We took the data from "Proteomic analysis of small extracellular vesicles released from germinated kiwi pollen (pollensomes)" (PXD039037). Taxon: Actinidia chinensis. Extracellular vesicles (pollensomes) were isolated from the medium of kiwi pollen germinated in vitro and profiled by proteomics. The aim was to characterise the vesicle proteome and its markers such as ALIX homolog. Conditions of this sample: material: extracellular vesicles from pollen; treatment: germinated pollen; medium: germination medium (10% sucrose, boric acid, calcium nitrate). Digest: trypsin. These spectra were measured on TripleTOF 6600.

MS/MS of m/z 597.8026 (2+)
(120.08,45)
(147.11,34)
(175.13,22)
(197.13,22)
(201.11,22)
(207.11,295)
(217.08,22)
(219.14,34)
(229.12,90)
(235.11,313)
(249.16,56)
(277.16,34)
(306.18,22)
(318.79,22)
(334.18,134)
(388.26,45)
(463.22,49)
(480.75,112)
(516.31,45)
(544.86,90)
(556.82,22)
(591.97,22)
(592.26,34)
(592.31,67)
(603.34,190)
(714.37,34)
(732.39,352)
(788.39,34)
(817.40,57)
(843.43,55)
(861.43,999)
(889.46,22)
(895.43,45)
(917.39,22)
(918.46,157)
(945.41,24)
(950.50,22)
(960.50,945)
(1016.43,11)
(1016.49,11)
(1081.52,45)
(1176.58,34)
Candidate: SFVEESQAGIK [0.99]
Mods: none
Chemical formula: C52H83N13O19
Theoretical neutral mass: 1193.5928 Da
Intensity explained: 81%
Bonds covered: 6 of 10
Neutral mass: 1193.591 Da
Order taken from the database: S1-F2, A8-K11
Fragment annotation: 861.43: y8; 960.50: y9; 732.39: y7; 235.11: b2; 207.11: a2; 603.34: y6; 334.18: b3; 480.75: y9^2+; 229.12: int(VE); 843.43: y8-H2O; 463.22: b4; 120.08: immonium F; 388.26: y4; 516.31: y5; 592.26: b5; 714.37: y7-H2O; 217.08: int(ES); 306.18: a3; 917.39: b9-H2O